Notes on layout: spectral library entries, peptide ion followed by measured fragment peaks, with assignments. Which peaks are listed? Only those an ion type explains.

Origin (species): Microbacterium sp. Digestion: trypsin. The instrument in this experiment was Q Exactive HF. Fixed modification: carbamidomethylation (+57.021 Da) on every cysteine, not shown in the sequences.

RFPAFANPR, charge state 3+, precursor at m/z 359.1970
120.08,100% [imm F]
472.27,32% [b4]
457.25,29% [y4]
304.18,27% [b2]
272.17,23% [y2]
175.12,21% [y1]
444.27,16% [a4]
386.21,15% [y3]
255.15,14% [y2-NH3]
619.33,11% [b5]
604.32,9% [y5]
591.34,7% [a5]
276.18,7% [a2]
157.11,6% [y1-H2O]
369.19,5% [y3-NH3]
87.06,5% [imm N]
158.09,3% [y1-NH3]
112.09,3% [imm R-NH3]
Probability correct: 99%

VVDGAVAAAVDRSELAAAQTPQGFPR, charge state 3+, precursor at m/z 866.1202
701.37,100% [y6]
343.16,98% [int VDGA]
442.23,65% [b5]
244.09,56% [int DGA]
930.48,55% [y8]
802.42,49% [y7]
199.14,48% [b2]
1001.51,44% [y9]
272.17,43% [y2]
1072.56,36% [y10]
228.13,32% [int GAV]
1028.54,28% [y20++]
1143.58,26% [y11]
314.17,21% [b3]
993.51,19% [y19++ isotope]
255.15,18% [y2-NH3]
414.24,16% [a5]
327.20,15% [int LAAA]
476.27,14% [y4]
541.30,14% [b6]
1256.67,13% [y12]
1340.68,13% [b14]
1596.83,12% [b17 isotope]
272.12,12% [int VDG]
424.22,11% [b5-H2O]
612.33,11% [b7]
226.12,10% [int PQ]
993.02,9% [y19++]
185.13,9% [int LA]
683.37,8% [b8]
371.19,8% [b4]
301.15,8% [int AQT]
402.21,8% [y3-NH3]
684.35,8% [y6-NH3]
430.21,8% [int PQGF]
1595.84,8% [b17]
299.17,7% [int GAVA]
1078.07,7% [y21++]
Probability correct: 99%